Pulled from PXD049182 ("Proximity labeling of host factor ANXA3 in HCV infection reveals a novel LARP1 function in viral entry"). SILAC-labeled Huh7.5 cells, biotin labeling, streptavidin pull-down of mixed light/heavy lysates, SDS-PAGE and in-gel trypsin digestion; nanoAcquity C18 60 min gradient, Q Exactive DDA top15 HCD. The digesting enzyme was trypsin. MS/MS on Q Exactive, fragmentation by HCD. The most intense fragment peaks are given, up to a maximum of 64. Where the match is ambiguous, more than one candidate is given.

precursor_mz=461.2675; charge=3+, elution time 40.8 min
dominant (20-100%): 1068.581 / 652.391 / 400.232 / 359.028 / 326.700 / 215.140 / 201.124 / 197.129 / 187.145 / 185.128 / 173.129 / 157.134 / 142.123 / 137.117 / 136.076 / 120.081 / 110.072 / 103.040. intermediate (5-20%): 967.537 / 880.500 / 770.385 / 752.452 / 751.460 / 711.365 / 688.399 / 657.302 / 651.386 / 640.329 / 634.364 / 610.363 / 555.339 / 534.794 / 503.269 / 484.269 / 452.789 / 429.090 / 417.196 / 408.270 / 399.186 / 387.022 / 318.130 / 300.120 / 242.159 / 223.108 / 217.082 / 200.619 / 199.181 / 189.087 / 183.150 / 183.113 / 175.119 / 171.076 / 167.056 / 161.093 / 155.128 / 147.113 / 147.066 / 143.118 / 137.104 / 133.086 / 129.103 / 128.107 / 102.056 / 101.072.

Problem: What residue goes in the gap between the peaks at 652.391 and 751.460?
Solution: The separation is 99.069, consistent with valine (V) at residue mass 99.068.

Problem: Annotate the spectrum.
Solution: {"185.128": "y1+ +R[Label:13C(6)15N(4)]", "408.270": "y3+ +SK[Label:13C(6)15N(2)]", "555.339": "y4+ +F", "652.391": "y5+ +P", "326.700": "y5++", "751.460": "y6+ +V", "880.500": "y7+ +E", "967.537": "y8+ +S", "484.269": "y8++", "1068.581": "y9+ +T", "534.794": "y9++", "215.140": "b2+ +IT", "197.129": "b2-H2O+", "187.145": "a2+", "300.120": "TSE-H2O internal", "318.130": "TSE internal", "417.196": "VTSE internal", "102.056": "immonium E", "120.081": "immonium F"}

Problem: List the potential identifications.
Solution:
#1 ITVTSEVPFSK[Label:13C(6)15N(2)]R[Label:13C(6)15N(4)] 99%

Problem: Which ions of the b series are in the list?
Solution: b2.

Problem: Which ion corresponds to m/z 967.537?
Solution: That's y8+ at m/z 967.537, in other words the last 8 residues (SEVPFSKR), charge 1+.